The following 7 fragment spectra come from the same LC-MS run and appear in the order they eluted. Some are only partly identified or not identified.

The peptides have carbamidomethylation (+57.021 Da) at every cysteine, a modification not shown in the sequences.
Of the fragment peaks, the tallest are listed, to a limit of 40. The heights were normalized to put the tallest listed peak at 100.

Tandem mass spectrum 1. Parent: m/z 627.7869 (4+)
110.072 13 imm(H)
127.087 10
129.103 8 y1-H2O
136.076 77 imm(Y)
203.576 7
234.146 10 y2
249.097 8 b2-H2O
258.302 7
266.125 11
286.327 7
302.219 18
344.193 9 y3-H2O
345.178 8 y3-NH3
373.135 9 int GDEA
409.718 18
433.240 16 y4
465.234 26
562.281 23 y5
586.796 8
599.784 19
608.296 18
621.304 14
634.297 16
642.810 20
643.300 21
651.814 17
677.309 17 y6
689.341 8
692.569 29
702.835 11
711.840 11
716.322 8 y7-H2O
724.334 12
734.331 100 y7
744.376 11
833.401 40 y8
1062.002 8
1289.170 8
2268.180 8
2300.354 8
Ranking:
1. HEDVTYVAEHKDSYVGDEAQSK selected as M+1, 0.60
2. YRGVM(+15.99)VGMGQKDCYIGDEAQSK, 0.30
The fragments do not clearly separate these candidates.
Neutral mass: 2507.118 Da (M+1 peak)

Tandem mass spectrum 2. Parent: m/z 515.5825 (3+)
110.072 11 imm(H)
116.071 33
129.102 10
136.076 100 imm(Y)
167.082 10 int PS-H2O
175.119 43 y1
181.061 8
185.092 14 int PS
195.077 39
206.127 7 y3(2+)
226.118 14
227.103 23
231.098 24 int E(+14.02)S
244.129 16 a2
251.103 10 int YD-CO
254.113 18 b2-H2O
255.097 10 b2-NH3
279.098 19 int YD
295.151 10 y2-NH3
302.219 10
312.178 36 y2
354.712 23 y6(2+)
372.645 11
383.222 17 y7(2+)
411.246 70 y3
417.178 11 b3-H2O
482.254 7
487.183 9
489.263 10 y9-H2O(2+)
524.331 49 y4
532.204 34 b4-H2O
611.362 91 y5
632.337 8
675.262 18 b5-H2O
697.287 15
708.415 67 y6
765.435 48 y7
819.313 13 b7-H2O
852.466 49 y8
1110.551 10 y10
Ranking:
1. QE(+14.02)YDE(+14.02)SGPSIVHR, 0.85
Chemical formula: C66H101N19O24 | Neutral mass: 1543.726 Da | Residues whose order the peaks leave open: Q1-Y3, D4-E5

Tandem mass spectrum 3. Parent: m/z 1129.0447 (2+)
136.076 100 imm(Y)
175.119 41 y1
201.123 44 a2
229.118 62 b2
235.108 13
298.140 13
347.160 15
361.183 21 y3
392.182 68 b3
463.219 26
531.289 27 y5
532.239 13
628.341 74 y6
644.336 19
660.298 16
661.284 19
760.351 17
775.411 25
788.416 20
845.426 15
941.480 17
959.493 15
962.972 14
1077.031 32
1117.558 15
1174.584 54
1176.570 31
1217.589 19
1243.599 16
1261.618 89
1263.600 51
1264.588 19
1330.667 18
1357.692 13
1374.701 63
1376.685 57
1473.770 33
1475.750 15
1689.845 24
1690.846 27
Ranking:
1. DLYNN(+0.98)IVLSGGSTMYPGIADR, 0.25
2. DLYN(+0.98)NIVLSGGSTMYPGIADR, 0.10
Neutral mass: 2256.075 Da

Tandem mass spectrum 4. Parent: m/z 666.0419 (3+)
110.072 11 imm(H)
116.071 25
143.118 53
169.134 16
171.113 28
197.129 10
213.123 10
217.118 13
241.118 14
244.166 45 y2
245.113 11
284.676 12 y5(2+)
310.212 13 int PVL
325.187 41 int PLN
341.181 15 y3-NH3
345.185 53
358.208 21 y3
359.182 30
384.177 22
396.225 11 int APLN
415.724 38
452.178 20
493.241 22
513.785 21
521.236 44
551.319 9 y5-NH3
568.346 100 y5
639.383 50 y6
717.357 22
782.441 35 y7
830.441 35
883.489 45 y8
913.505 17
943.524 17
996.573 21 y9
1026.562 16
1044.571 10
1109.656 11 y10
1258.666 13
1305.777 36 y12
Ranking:
1. IAPE(+14.02)EHPVLLTE(+14.02)APLNPK, 0.45
2. IAPEE(+14.02)HPVLLTE(+14.02)APLNPK, 0.40
The site of the modification is ambiguous.
Neutral mass: 1995.104 Da

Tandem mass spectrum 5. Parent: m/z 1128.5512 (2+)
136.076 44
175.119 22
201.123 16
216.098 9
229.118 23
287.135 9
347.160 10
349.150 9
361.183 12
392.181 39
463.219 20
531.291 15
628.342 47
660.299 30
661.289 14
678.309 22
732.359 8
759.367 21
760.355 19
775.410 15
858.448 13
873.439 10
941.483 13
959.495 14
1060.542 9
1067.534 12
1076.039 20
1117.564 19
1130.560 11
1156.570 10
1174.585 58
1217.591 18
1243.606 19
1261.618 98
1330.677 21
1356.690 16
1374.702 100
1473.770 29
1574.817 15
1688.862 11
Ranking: no confident match
Neutral mass: 2255.088 Da

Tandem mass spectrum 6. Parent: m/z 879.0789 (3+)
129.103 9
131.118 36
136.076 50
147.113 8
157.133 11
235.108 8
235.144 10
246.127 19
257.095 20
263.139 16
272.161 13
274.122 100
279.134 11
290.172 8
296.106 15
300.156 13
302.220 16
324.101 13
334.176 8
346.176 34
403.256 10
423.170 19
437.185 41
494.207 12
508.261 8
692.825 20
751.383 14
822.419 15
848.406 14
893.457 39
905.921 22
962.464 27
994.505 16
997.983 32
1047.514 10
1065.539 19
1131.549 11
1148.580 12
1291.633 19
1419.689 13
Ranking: none found
Neutral mass: 2634.215 Da

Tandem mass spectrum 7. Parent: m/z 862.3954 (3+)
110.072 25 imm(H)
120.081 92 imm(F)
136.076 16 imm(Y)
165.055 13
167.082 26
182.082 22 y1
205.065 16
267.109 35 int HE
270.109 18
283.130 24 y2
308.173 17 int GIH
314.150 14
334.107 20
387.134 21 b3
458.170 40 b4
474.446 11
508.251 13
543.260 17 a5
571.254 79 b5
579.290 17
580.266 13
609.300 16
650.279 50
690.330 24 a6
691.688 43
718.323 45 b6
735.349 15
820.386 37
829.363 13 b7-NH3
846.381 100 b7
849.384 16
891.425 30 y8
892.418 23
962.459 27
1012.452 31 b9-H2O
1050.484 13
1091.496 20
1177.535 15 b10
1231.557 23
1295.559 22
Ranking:
1. CPEALFQPSFVGMETTGIHEATY, 0.90
Chemical formula: C115H169N27O37S2 | Neutral mass: 2584.164 Da | Residues whose order the peaks leave open: C1-E3, P8-F10, V11-T15, T16-A21

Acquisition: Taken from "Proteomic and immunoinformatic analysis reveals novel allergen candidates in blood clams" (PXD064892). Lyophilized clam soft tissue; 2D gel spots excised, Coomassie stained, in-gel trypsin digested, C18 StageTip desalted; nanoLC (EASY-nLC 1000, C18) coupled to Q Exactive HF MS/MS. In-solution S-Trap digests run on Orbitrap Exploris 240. Proteolysis: trypsin. Instrument | Orbitrap Exploris 240.